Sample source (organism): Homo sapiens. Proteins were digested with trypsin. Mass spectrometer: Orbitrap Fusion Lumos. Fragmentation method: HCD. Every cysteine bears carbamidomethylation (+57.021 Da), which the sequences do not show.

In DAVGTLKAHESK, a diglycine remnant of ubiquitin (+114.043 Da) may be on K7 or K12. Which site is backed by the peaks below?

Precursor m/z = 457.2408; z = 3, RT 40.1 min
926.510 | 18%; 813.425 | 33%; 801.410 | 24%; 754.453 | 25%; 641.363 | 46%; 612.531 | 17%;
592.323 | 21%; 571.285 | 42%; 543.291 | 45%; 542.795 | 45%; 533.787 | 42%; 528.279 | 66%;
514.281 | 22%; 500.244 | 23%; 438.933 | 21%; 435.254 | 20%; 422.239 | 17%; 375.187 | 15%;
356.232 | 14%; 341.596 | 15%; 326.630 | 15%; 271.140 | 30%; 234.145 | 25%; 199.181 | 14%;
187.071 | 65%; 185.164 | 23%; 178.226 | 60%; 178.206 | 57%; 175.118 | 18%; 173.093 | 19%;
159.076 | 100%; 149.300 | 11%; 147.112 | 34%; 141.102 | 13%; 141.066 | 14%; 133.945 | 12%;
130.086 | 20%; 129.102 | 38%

Agreement with y1 at 147.112, y2 at 234.145 and y5 at 571.285 is found for K7 but not for K12. With the modification at K7, the peptide reads DAVGTLK(gg)AHESK.

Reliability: 99%
Ions assigned: {"y1": 147.112, "y2": 234.145, "y4": 500.244, "y5": 571.285, "y6": 813.425, "y7": 926.510, "y8²⁺": 514.281, "y9²⁺": 542.795, "y10²⁺": 592.323, "b2": 187.071, "y1-H2O": 129.102, "y1-NH3": 130.086, "y3-H2O²⁺": 173.093, "y9-H2O²⁺": 533.787, "a2": 159.076, "internal-LK(gg)": 356.232}